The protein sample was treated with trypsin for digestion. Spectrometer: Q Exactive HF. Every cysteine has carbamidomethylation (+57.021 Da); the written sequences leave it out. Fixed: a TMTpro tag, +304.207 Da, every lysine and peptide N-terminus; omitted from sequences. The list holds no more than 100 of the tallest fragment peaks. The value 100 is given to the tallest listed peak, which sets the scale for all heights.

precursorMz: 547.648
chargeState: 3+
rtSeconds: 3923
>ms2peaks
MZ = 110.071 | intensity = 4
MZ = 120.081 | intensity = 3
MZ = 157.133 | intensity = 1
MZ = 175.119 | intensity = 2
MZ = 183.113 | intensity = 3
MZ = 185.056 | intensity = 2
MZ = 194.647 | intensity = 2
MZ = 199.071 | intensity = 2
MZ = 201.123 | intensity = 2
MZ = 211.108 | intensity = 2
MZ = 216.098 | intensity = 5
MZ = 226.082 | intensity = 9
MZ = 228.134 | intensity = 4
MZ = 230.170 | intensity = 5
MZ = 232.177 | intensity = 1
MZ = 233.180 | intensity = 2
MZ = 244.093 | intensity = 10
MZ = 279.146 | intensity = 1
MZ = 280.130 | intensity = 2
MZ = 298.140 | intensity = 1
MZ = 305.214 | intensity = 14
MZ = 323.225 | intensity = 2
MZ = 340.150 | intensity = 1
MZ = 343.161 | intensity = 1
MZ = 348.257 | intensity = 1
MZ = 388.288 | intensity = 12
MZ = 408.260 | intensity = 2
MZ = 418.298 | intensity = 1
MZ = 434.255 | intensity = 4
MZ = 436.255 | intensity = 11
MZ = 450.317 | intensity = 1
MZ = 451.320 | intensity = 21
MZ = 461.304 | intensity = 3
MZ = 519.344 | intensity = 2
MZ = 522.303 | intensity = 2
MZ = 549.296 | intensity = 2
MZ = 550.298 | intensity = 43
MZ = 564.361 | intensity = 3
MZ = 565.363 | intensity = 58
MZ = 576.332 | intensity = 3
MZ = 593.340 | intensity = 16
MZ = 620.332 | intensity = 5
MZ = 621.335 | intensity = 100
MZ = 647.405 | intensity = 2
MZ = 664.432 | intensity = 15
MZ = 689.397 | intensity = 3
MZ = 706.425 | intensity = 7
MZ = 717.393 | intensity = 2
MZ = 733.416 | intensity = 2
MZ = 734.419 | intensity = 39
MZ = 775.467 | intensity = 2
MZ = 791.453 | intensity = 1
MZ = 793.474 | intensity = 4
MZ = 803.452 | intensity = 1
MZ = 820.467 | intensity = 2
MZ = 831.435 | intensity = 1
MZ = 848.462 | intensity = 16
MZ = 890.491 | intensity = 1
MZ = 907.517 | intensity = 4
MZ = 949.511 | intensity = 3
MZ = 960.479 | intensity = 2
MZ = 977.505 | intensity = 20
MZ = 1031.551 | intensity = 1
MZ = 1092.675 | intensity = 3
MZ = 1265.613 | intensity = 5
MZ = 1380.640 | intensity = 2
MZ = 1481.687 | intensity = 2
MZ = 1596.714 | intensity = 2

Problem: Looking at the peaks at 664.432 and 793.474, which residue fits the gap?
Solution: Gap 129.042: glutamate (E), residue mass 129.043.

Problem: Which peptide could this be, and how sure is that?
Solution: MNALNEVNK
Match confidence: confident

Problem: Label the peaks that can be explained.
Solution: 621.335 b3 | 565.363 y2 | 550.298 b2 | 734.419 b4 | 451.320 y1 | 977.505 b6 | 848.462 b5 | 593.340 a3 | 664.432 y3 | 305.214 tag ion | 436.255 b1 | 244.093 int(NE) | 226.082 int(NE-H2O) | 706.425 a4 | 216.098 int(NE-CO) | 907.517 y5 | 228.134 int(LN) | 793.474 y4 | 949.511 a6 | 960.479 b6-NH3 | 522.303 a2 | 820.467 a5 | 408.260 a1 | 717.393 b4-NH3 | 647.405 y3-NH3 | 775.467 y4-H2O | 343.161 int(NEV) | 831.435 b5-NH3 | 890.491 y5-NH3